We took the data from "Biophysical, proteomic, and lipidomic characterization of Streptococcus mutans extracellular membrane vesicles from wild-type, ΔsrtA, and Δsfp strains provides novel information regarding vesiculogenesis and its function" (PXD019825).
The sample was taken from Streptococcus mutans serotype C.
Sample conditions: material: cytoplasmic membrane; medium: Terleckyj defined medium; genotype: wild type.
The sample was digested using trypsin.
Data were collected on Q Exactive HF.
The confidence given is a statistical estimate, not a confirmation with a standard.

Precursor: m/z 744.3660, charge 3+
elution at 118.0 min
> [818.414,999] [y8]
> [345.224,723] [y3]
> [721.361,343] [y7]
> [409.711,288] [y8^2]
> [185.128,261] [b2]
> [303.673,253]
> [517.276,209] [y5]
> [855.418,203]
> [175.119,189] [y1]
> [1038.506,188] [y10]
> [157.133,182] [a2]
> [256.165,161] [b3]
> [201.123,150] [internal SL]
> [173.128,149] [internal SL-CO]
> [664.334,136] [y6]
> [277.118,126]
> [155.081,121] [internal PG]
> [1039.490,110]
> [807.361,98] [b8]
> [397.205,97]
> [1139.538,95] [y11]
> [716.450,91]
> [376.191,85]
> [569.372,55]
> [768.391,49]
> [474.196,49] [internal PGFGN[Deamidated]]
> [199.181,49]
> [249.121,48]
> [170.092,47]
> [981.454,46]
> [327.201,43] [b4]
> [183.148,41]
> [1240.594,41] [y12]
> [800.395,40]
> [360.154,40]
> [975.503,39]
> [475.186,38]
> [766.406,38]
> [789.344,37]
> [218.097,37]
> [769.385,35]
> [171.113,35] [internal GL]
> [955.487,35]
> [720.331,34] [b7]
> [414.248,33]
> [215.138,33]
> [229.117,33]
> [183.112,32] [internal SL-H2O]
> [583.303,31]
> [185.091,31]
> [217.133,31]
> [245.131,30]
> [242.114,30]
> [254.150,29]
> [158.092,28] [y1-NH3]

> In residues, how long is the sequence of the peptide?
It has 22 residues.

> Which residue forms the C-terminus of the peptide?
Arginine [R].

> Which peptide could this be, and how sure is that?
LAAAFMDSLATTGYPGFGN[Deamidated]GLR (98%)

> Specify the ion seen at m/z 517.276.
For m/z 517.276, the assignment is y5: the last 5 residues (GNGLR), charge 1+.